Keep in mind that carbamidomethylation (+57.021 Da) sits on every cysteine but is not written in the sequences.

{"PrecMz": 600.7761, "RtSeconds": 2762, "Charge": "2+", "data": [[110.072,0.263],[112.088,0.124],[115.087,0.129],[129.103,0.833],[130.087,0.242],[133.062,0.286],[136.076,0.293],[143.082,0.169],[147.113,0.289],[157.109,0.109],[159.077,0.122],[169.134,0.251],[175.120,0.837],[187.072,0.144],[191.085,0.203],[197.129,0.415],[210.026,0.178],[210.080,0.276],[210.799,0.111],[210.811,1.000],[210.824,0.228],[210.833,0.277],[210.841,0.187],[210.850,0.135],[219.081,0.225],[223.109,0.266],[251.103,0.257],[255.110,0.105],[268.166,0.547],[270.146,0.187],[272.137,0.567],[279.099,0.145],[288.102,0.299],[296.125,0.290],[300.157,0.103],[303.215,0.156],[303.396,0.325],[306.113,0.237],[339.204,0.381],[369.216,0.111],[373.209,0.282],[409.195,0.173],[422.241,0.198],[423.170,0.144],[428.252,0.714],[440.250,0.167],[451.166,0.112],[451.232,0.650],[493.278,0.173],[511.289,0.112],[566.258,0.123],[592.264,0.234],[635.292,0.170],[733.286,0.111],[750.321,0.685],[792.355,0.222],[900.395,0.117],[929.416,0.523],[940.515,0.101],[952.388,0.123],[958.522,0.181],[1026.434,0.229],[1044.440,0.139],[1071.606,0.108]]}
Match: RDHPEDFER
Est. probability: 99%
Modified residues: none | Chemical formula: C50H73N17O18 | Monoisotopic mass: 1199.5319 Da | Precursor mass error: +4.7 ppm | Matched intensity: 30% | Cleavages seen: 6 of 8 | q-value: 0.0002 | Precursor neutral mass: 1199.538 Da
Explained peaks:
175.120  y1
451.232  y3
566.258  y4
792.355  y6
929.416  y7
1044.440  y8
272.137  b2
409.195  b3
635.292  b5
750.321  b6
1026.434  b8
157.109  y1-H2O
255.110  b2-NH3
592.264  prec-NH3(2+)
110.072  imm(H)
112.088  imm(R-NH3)

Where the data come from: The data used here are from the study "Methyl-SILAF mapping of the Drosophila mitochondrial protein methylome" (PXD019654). The sample is from Drosophila melanogaster. Proteins were digested with trypsin. Fragmentation: HCD.